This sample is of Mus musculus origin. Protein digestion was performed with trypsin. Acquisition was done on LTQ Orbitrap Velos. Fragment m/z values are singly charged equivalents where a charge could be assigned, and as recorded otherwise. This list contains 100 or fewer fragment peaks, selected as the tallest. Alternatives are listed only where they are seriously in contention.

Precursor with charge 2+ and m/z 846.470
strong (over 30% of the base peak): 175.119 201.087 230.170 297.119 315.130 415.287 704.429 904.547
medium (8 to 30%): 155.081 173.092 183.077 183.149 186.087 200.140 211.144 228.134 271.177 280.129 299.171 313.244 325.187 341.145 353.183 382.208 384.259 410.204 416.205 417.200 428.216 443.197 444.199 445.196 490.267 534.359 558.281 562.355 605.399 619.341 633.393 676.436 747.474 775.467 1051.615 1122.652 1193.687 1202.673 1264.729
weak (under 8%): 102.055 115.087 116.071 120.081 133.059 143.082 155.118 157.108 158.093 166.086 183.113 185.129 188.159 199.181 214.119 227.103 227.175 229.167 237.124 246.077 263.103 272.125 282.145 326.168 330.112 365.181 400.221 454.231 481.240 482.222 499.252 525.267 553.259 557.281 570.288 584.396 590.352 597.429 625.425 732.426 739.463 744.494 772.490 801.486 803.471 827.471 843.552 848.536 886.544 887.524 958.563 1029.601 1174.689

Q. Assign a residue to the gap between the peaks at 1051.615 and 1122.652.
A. The separation is 71.037, consistent with alanine (A) at residue mass 71.037.

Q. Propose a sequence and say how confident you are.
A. EANLAAAFGK(tmt)PINF
Est. probability: 0.99

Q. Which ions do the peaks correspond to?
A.
mz,ion
230.17,tag ion
315.13,b3
297.12,b3-H2O
201.09,b2
904.55,y6
183.08,b2-H2O
562.36,int FGK(tmt)
1051.62,y7
633.39,int AFGK(tmt)
325.19,int PIN
299.17,int ANL
1193.69,y9
1122.65,y8
173.09,a2
280.13,y2
490.27,y4
410.20,b4-H2O
428.22,b4
1202.67,b10
1264.73,y10
887.52,y6-NH3
263.10,y2-NH3
400.22,a4
120.08,F immonium
499.25,b5
102.06,a1
481.24,b5-H2O
625.43,int GK(tmt)PI
482.22,b5-NH3
570.29,b6
166.09,y1
553.26,b6-NH3
214.12,int AAA

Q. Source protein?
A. Dihydrolipoyl dehydrogenase, mitochondrial (Dld, O08749), residues 496 to 509.

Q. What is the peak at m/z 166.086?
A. m/z 166.086 corresponds to y1, i.e. the last residue (F), charge 1+.